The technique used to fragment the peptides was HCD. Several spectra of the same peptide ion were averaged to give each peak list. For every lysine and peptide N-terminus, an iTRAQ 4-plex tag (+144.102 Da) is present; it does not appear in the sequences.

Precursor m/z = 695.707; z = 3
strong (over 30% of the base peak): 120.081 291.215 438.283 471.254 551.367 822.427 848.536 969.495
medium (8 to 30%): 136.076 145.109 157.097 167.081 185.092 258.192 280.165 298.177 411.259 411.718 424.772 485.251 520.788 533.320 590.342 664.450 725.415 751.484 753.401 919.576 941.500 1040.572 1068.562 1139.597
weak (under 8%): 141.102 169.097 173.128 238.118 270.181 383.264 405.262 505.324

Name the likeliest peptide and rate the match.
LFQGYS(+79.97)FVAPSILFK
Reliability: firm

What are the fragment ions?
immonium F at 120.081, immonium Y at 136.076, internal-AP-CO at 141.102, whole tag at 145.109, internal-PS-CO at 157.097, internal-PS-H2O at 167.081, internal-AP at 169.097, internal-PS at 185.092, b1 at 258.192, internal-PSI-H2O at 280.165, y1 at 291.215, internal-PSI at 298.177, b2 at 405.262, internal-PSIL at 411.259, y6^2+ at 424.772, y2 at 438.283, a3 at 505.324, b3 at 533.320, y3 at 551.367, b4 at 590.342, y4 at 664.450, a5 at 725.415, y5 at 751.484, b5 at 753.401, b6-H3PO4 at 822.427, y6 at 848.536, y7 at 919.576, b7-H3PO4 at 969.495, b8-H3PO4 at 1068.562, b9-H3PO4 at 1139.597

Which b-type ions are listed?
b1, b2, b3, b4 and b5.

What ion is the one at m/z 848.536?
The ion y6 accounts for m/z 848.536: the last 6 residues (PSILFK), charge 1+.

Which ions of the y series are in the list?
y1, y2, y3, y4, y5, y6 and y7.